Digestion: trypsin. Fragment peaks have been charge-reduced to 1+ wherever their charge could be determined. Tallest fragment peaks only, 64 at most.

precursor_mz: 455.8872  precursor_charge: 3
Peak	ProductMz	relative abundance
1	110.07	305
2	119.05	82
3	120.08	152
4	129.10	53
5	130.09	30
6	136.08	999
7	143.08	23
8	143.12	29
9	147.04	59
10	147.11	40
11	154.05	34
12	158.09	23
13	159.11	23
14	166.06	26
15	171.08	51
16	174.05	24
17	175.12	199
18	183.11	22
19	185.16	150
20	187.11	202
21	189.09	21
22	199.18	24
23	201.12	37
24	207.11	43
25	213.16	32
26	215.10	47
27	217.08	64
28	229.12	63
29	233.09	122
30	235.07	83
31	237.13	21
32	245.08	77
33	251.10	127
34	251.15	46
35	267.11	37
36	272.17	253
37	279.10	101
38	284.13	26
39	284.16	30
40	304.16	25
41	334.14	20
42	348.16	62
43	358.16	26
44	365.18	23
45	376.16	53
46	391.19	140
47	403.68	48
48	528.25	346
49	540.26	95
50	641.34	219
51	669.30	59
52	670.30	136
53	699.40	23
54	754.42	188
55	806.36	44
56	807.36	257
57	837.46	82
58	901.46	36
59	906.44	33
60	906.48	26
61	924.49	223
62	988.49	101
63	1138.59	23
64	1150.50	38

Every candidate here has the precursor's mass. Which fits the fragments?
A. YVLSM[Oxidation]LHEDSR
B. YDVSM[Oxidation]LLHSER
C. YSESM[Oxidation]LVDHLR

B: YDVSM[Oxidation]LLHSER. Matched ions (b and y): 1 for A, 9 for B and 2 for C.

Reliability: almost certain
Matched peaks:
immonium H: 110.07
immonium Y: 136.08
y1-NH3: 158.09
int(VS-CO): 159.11
y1: 175.12
int(VS): 187.11
int(SE-CO): 189.09
int(DV): 215.10
int(SE): 217.08
int(SM[Oxidation]): 235.07
a2: 251.10
int(LH): 251.15
b2: 279.10
y2: 304.16
int(VSM[Oxidation]): 334.14
int(SM[Oxidation]L): 348.16
y3: 391.19
y4: 528.25
y5: 641.34
y6: 754.42
y7-CH4SO: 837.46
y7: 901.46
y8-CH4SO: 924.49
y8: 988.49
y10-CH4SO: 1138.59